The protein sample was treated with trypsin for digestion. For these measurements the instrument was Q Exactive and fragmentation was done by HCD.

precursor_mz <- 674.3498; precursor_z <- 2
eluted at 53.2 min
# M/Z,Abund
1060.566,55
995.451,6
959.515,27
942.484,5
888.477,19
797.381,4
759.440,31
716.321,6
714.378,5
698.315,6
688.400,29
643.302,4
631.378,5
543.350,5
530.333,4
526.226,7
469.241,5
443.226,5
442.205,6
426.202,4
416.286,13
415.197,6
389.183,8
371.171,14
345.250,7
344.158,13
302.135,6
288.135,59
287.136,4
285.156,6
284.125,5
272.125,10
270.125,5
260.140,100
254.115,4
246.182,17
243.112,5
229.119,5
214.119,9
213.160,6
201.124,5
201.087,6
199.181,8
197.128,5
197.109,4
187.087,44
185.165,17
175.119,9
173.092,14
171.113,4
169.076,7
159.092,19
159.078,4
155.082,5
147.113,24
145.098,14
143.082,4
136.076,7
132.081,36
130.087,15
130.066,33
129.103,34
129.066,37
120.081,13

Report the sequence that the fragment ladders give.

Precursor at m/z 674.3498 and 2+, hence neutral mass 1346.685 Da.

Beginning at water plus a proton (19.018), read the y ions from the C-terminus:
y1 147.113: +128.095 = K
y2 246.182: +99.069 = V
y3 345.250: +99.068 = V
y4 416.286: +71.036 = A
y5 530.333: +114.047 = N
y6 631.378: +101.045 = T
y7 688.400: +57.022 = G
y8 759.440: +71.040 = A
y9 888.477: +129.037 = E
y10 959.515: +71.038 = A
y11 1060.566: +101.051 = T
Going from the last y ion to the whole peptide (MH+): 287.13 = a gap that may be M + R, or T + W (this step gives no order)

b series from the N-terminal end, starting value H+ (1.007):
b2 288.135: +287.128 = a gap that may be M + R, or T + W (this step gives no order)
b3 389.183: +101.048 = T

These steps get as far as [287.128 Da]TAEAGTNAVVK, leaving the gaps open.

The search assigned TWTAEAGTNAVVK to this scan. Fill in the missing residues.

287.128 = TW (calculated 287.127)
Its calculated mass is 1346.683 Da, and the precursor gives 1346.685.

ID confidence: very high, 99%
Annotated peaks:
ion	m/z
internal-AG	129.066
y1-H2O	129.103
y1-NH3	130.087
internal-TA-CO	145.098
y1	147.113
internal-TA-H2O	155.082
internal-GT	159.078
imm(W)	159.092
internal-AV	171.113
internal-TA	173.092
internal-AE	201.087
y2	246.182
internal-AEA-H2O	254.115
a2	260.140
b2-H2O	270.125
internal-AEA	272.125
internal-TAE-H2O	284.125
internal-NAV	285.156
internal-TNA	287.136
b2	288.135
internal-TAE	302.135
internal-AGTN	344.158
y3	345.250
b3-H2O	371.171
b3	389.183
y4	416.286
b4-H2O	442.205
y5	530.333
y6	631.378
y7	688.400
y8	759.440
y9	888.477
y10-NH3	942.484
y10	959.515
y11	1060.566